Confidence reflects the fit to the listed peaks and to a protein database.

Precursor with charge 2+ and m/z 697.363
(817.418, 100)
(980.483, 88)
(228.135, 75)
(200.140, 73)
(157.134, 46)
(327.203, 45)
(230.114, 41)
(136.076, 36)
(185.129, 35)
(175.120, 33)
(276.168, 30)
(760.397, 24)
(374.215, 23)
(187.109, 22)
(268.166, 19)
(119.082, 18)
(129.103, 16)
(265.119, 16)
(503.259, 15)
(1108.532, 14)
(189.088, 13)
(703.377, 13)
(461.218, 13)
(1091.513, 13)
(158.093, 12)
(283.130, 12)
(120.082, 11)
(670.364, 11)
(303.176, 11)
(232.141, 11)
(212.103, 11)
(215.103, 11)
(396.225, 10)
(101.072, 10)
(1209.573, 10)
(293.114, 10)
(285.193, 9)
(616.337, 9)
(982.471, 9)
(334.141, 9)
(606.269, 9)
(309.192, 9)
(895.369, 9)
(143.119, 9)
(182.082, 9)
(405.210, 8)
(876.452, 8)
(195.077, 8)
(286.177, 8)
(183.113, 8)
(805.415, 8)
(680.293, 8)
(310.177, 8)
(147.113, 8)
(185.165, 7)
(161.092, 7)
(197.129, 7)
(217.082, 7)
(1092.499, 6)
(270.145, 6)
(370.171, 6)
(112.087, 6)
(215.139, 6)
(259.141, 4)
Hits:
1. ALTQYGGSLEAAGR: 90%
Bond coverage: 12 of 13 | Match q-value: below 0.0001 | Source protein: Complex I intermediate-associated protein 84, mitochondrial (cia84, O42637) | Protein positions: 221-234 | Species: Neurospora crassa
Marked peaks: 101.072 [imm(Q)], 112.087 [imm(R-NH3)], 136.076 [imm(Y)], 157.134 [a2], 158.093 [y1-NH3], 175.120 [y1], 185.129 [b2], 197.129 [LT-H2O internal], 212.103 [TQ-H2O internal], 215.139 [LT internal], 230.114 [TQ internal], 232.141 [y2], 268.166 [b3-H2O], 286.177 [b3], 303.176 [y3], 374.215 [y4], 396.225 [b4-H2O], 503.259 [y5], 616.337 [y6], 703.377 [y7], 760.397 [y8], 817.418 [y9], 980.483 [y10], 1091.513 [y11-NH3], 1108.532 [y11]

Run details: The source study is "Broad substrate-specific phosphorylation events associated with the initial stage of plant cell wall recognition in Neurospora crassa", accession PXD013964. The sample under study is from Neurospora crassa. Sample conditions: strain: FGSC 2489; genotype: wild type; medium: Vogel's salts, pre-grown on 2% sucrose; treatment: D-xylose; dose: 2 mM; time: 2 minute. For digestion, trypsin was used. The peptides were measured on Q Exactive.